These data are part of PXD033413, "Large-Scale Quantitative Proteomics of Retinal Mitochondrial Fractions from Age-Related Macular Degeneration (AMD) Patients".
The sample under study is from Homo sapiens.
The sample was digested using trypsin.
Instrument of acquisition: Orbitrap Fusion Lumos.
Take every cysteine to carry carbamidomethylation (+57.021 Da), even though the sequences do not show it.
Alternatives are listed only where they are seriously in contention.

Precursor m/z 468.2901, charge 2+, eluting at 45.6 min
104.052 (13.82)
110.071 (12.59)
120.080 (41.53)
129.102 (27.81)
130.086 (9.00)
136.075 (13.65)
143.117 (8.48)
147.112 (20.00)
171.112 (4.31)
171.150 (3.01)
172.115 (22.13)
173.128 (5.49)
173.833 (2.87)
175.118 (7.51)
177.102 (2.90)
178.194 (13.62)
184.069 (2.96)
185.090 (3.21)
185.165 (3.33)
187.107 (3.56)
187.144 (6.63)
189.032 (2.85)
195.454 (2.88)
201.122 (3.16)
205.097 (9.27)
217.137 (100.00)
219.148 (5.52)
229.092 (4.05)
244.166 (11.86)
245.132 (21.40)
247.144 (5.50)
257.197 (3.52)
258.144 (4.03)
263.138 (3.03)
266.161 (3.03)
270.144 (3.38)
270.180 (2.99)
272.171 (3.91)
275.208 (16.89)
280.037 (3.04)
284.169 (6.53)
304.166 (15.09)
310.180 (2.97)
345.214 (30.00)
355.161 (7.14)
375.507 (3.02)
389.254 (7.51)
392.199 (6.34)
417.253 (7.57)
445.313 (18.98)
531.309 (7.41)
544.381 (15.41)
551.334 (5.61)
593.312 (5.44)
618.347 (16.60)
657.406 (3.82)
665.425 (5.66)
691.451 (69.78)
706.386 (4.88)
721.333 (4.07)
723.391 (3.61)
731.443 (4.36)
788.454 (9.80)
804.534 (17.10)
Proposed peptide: MIFVGIKK
Confidence: 0.99
Alternatives: none in contention
PTMs: none; Formula: C45H78N10O9S; Monoisotopic mass: 934.5674 Da; Mass error: -1.9 ppm; Intensity explained: 59%; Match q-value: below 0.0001; From protein: Cytochrome c (CYCS, P99999); Protein positions: 81-88; Protein's organism: Homo sapiens; Neutral mass: 934.566 Da; Residues the ladder does not order: G5-I6
Identified fragments:
104.052 (13.82) = imm M
110.071 (12.59) = none
120.080 (41.53) = imm F
129.102 (27.81) = y1-H2O
130.086 (9.00) = y1-NH3
136.075 (13.65) = none
143.117 (8.48) = GI-CO internal
147.112 (20.00) = y1
171.112 (4.31) = GI internal
171.150 (3.01) = none
172.115 (22.13) = none
173.128 (5.49) = none
173.833 (2.87) = none
175.118 (7.51) = none
177.102 (2.90) = none
178.194 (13.62) = none
184.069 (2.96) = none
185.090 (3.21) = none
185.165 (3.33) = none
187.107 (3.56) = none
187.144 (6.63) = none
189.032 (2.85) = none
195.454 (2.88) = none
201.122 (3.16) = none
205.097 (9.27) = none
217.137 (100.00) = a2
219.148 (5.52) = FV-CO internal
229.092 (4.05) = none
244.166 (11.86) = none
245.132 (21.40) = b2
247.144 (5.50) = FV internal
257.197 (3.52) = y2-H2O
258.144 (4.03) = none
263.138 (3.03) = none
266.161 (3.03) = none
270.144 (3.38) = none
270.180 (2.99) = VGI internal
272.171 (3.91) = none
275.208 (16.89) = y2
280.037 (3.04) = none
284.169 (6.53) = none
304.166 (15.09) = FVG internal
310.180 (2.97) = none
345.214 (30.00) = none
355.161 (7.14) = none
375.507 (3.02) = none
389.254 (7.51) = none
392.199 (6.34) = b3
417.253 (7.57) = none
445.313 (18.98) = y4
531.309 (7.41) = none
544.381 (15.41) = y5
551.334 (5.61) = none
593.312 (5.44) = none
618.347 (16.60) = none
657.406 (3.82) = none
665.425 (5.66) = none
691.451 (69.78) = y6
706.386 (4.88) = none
721.333 (4.07) = none
723.391 (3.61) = none
731.443 (4.36) = none
788.454 (9.80) = none
804.534 (17.10) = y7